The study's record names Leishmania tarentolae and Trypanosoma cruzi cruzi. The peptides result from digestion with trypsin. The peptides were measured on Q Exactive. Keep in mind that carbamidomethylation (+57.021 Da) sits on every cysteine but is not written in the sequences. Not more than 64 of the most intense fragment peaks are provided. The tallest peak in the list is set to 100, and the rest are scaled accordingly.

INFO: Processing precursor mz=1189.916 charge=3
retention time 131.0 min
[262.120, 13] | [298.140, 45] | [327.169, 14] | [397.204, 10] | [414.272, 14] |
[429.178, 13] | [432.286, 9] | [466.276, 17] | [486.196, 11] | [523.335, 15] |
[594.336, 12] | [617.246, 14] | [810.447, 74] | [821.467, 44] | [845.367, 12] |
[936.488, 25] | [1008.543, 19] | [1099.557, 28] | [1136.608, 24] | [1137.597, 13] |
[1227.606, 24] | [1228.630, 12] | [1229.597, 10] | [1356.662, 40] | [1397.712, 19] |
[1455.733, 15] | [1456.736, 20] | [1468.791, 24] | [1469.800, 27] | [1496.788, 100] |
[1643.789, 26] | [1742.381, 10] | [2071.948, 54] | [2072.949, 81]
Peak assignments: b14 at 1496.788, y17 iso1 at 2072.949, b8 at 810.447, y17 at 2071.948, internal PAE at 298.140, y6 at 821.467, y10 at 1356.662, y8 at 1099.557, a14 iso1 at 1469.800, y13 at 1643.789, y7 at 936.488, b11 at 1136.608, y9 at 1227.606, a14 at 1468.791, y11 iso1 at 1456.736, b13 at 1397.712, b10 at 1008.543, y3 at 466.276, b5 at 523.335, y11 at 1455.733, internal PTQ at 327.169, internal PAEMGM at 617.246, internal PAEM at 429.178, internal FN at 262.120, y4 at 594.336
First choice: RIGPVGTEPTQFNVPAEMGMVEQYDNLQYKR 99%
Molecular formula: C156H243N43O49S2; Monoisotopic mass: 3566.7286 Da; Bond coverage: 15 of 30; Protein: Uncharacterized protein (LtaPh_2706400, A0A640KK59); Residues: 673-703; Protein's organism: Leishmania tarentolae; Precursor neutral mass: 3566.726 Da; Residues whose order the peaks leave open: R1-V5, G6-E8, P9-T10, F12-N13, P15-M18, G19-M20, N26-L27, Y29-R31